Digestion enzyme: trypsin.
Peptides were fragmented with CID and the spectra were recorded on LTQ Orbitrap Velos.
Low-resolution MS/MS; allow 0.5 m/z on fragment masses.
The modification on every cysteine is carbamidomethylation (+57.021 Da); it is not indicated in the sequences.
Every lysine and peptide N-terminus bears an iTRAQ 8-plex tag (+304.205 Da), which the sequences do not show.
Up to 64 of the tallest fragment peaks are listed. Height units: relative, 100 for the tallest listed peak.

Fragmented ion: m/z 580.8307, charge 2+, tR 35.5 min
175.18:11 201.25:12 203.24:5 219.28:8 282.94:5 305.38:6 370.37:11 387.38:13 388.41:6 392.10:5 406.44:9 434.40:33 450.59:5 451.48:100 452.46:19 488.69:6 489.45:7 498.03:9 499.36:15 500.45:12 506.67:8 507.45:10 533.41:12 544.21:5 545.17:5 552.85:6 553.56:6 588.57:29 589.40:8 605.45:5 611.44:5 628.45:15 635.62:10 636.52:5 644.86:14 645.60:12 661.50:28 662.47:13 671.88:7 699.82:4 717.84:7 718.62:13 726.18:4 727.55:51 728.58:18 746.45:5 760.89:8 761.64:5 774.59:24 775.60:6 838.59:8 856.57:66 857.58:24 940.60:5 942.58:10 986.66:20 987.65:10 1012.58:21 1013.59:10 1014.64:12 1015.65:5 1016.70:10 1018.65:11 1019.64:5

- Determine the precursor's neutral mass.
  1159.647 Da, where the mass equals 2 times (m/z − 1.00728).

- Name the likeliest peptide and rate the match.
  EVQLPDR
Reliability: confident, 98%

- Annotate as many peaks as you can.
  727.55: y6 | 434.40: b1 | 661.50: b3 | 774.59: b4 | 986.66: b6 | 728.58: y6 iso1 | 628.45: y5 | 662.47: b3 iso1 | 387.38: y3 | 533.41: b2 | 175.18: y1 | 370.37: y3-NH3 | 987.65: b6 iso1 | 406.44: a1 | 775.60: b4 iso1 | 611.44: y5-NH3

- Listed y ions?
  y1, y3, y5 and y6.

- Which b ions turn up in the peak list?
  b1, b2, b3, b4 and b6.

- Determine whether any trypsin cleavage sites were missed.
  Missed sites: 0.